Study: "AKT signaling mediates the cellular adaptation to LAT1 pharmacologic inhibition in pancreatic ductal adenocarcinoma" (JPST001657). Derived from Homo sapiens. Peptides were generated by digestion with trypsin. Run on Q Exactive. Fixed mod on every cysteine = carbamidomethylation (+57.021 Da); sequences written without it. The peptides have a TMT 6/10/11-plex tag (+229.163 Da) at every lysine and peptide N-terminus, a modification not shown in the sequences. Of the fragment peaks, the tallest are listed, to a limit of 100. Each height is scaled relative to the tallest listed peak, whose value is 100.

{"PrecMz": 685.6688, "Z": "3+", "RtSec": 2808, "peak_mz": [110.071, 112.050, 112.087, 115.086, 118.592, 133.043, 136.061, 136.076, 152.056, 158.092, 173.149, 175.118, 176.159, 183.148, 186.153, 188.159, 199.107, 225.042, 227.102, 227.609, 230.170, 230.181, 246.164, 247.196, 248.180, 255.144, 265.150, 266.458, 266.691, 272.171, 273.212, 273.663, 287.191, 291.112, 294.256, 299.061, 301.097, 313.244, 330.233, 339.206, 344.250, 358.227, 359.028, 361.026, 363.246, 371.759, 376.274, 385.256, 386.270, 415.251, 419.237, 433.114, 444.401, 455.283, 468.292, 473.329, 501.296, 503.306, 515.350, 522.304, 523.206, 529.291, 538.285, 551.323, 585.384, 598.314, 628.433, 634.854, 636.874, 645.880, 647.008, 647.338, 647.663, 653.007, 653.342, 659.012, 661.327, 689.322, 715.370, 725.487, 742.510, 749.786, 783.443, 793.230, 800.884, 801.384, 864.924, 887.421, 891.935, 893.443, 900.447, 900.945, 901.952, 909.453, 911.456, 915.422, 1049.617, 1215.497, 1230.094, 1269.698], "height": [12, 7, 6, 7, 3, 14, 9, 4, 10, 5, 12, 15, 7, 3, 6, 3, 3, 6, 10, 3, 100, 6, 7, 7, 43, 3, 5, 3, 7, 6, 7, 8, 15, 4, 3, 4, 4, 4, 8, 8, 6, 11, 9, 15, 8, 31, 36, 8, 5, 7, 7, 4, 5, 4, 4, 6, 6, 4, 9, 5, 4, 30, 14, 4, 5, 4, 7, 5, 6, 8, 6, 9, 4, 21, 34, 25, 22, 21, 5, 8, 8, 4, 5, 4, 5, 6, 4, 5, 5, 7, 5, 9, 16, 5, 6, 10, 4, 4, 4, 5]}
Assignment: GAGNCPECGT(ph)PLRK (confidence 0.99)
Calculated monoisotopic mass: 2053.9844 Da | Precursor error: +0.1 ppm | Intensity explained: 46% | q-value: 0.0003 | Taxon: Homo sapiens | Precursor neutral mass: 2053.985 Da | Residues whose order the peaks leave open: P6-E7, C8-T10, P11-L12
Fragment ions: 376.274: y1, 266.691: y2^2+, 742.510: y4, 371.759: y4^2+, 287.191: b1, 358.227: b2, 415.251: b3, 529.291: b4, 689.322: b5, 915.422: b7, 515.350: y2-NH3, 628.433: y3-NH3, 725.487: y4-NH3, 363.246: y4-NH3^2+, 634.854: y9-H3PO4^2+, 1215.497: b10-H3PO4, 330.233: a2, 501.296: a4, 661.327: a5, 887.421: a7, 653.007: precursor-H3PO4^3+, 112.087: imm. R-NH3, 133.043: imm. C(cam), 230.170: tag ion, 653.342: precursor-H3PO4^3+ 13C